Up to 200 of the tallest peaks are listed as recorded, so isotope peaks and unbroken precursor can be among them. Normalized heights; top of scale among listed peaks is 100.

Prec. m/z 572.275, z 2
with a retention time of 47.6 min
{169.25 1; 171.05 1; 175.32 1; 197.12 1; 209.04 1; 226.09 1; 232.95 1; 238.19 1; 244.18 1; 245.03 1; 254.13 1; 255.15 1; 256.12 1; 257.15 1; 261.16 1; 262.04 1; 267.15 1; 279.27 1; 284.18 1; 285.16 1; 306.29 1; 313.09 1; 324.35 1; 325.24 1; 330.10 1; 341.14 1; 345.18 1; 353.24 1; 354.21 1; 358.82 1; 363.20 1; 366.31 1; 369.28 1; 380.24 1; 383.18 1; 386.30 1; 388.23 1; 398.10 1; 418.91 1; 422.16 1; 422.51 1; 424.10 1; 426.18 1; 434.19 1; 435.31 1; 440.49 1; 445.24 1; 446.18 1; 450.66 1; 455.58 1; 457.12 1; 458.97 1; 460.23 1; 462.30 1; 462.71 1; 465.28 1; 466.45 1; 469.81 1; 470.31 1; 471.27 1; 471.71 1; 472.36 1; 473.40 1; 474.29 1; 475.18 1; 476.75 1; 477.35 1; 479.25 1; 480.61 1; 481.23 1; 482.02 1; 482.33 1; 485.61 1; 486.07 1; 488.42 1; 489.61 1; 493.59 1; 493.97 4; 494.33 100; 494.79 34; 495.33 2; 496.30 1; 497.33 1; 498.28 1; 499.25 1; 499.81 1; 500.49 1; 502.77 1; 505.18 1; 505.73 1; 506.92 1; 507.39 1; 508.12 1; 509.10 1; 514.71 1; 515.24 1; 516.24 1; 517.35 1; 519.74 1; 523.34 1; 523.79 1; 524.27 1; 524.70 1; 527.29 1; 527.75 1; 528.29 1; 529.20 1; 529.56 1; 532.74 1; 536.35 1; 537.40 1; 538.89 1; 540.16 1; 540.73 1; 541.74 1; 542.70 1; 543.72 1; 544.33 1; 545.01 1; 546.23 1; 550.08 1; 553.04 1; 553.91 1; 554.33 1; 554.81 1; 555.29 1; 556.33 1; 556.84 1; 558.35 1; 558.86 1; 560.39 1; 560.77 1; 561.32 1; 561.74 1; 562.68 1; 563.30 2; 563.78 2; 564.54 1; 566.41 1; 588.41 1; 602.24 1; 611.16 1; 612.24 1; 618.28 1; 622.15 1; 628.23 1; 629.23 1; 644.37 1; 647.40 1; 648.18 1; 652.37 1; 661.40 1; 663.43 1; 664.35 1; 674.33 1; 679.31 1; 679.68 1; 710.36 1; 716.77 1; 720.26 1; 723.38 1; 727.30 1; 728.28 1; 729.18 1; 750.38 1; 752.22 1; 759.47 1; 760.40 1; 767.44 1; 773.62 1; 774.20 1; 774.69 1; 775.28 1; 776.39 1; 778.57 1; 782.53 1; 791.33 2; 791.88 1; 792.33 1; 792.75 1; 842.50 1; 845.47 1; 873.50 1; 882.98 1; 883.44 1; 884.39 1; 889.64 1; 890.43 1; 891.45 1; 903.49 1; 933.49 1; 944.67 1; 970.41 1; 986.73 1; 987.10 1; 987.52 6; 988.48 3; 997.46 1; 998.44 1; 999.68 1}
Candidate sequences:
- GVPVYM[Oxidation]GYNK | probable
Calculated monoisotopic mass: 1142.5430 Da
Share of listed intensity explained: 58%
Source protein: Gfo/Idh/MocA-like oxidoreductase N-terminal domain-containing protein (AB1Y20_012097, A0AB34IR29)
Residues: 198-207
Species: Prymnesium parvum
Explained peaks:
y6+: 791.33
y8+: 987.52
y8++: 494.33
precursor-H2O++: 563.30
y8+ M+1: 988.48

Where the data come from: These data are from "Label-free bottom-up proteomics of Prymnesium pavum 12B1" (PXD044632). Taxonomy: Prymnesium parvum. Sample conditions: strain: 12B1; material: lyophilized cell pellet; extract: tryptic peptides (urea/SDS lysate). Digestion of the proteins employed trypsin. Instrument = Orbitrap Fusion; fragmentation = CID. Fragments were measured at unit resolution, so match them within 0.5 m/z.